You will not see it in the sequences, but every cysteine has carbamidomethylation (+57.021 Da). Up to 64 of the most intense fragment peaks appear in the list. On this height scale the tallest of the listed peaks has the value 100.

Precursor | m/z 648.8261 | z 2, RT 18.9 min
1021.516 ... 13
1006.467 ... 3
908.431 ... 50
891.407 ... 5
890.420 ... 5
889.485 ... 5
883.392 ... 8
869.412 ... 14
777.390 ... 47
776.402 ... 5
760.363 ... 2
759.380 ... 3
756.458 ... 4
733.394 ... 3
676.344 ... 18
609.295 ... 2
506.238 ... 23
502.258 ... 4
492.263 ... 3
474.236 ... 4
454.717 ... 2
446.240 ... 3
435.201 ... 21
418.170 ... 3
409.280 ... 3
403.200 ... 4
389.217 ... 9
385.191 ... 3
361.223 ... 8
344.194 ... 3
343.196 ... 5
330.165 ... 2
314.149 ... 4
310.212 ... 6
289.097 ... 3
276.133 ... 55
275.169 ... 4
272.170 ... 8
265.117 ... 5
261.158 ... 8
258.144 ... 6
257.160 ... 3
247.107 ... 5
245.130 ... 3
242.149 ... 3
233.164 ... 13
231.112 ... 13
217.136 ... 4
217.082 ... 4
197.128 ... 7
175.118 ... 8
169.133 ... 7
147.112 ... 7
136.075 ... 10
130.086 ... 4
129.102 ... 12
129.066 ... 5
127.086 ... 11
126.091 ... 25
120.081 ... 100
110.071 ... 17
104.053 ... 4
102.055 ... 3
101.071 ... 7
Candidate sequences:
1) GAFLMTK[+42.0106]ACQK (confidence 0.99)
Theoretical neutral mass: 1295.6366 Da; Backbone bonds with an ion: 9 of 10; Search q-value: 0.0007; Protein: 3-oxoacyl-[acyl-carrier protein] reductase (fabG3, Q9K3Y7)
Identified fragments:
  101.07 a2
  104.05 imm M
  120.08 imm F
  126.09 imm K(ac)-NH3
  129.07 b2
  129.10 y1-H2O
  130.09 y1-NH3
  147.11 y1
  217.14 internal LM-CO
  233.16 internal FL-CO
  242.15 internal K[+42.0106]A
  245.13 internal LM
  257.16 y2-H2O
  258.14 y2-NH3
  261.16 internal FL
  275.17 y2
  276.13 b3
  289.10 internal CQ
  330.17 y5-NH3++
  343.20 internal TK[+42.0106]A
  361.22 a4
  385.19 internal MTK[+42.0106]-H2O
  389.22 b4
  403.20 internal MTK[+42.0106]
  418.17 y3-NH3
  435.20 y3
  454.72 y7++
  474.24 internal MTK[+42.0106]A
  506.24 y4
  676.34 y5
  759.38 y6-H2O
  760.36 y6-NH3
  777.39 y6
  890.42 y7-H2O
  891.41 y7-NH3
  908.43 y7
  1021.52 y8

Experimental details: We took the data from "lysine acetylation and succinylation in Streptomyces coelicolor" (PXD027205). Organism(s): Streptomyces coelicolor. The peptides come from proteins digested with trypsin. For these measurements the instrument was Q Exactive HF-X and fragmentation was done by HCD.